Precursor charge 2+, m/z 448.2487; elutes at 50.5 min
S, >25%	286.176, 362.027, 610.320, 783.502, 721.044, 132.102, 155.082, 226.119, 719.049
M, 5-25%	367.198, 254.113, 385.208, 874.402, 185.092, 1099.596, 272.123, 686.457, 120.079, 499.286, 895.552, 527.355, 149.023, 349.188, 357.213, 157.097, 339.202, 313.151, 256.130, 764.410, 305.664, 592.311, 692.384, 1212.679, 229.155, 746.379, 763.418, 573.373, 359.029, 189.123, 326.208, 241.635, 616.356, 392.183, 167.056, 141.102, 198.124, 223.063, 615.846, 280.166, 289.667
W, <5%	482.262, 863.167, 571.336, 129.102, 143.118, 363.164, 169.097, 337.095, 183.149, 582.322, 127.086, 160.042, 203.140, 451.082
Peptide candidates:
- SPSLPQPGL [0.99]
Formula: C40H66N10O13 | Calculated monoisotopic mass: 894.4811 Da | Precursor mass error: +2.0 ppm | Matched intensity: 38% | Order taken from the database: S1-P2
Peak labels: y1 (132.102), y2 (189.123), y3 (286.176), b2 (185.092), b3 (272.123), b4 (385.208), b5 (482.262), b6 (610.320), b3-18 (254.113), b4-18 (367.198), b6-18 (592.311), b8-18 (746.379), a2 (157.097), a4 (357.213), a6 (582.322), int. LPQ (339.202)

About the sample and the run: The sample under study is from Homo sapiens. Experimental condition: strain: C1R.B*07:02; material: B-lymphoblastoid cells; genotype: transfected with HLA-B*07:02; treatment: uninfected; extract: HLA class I peptides immunopurified with W6/32 antibody; fraction: pool 5. A protease was not used on the sample before the peptides were measured. The instrument used was Q Exactive.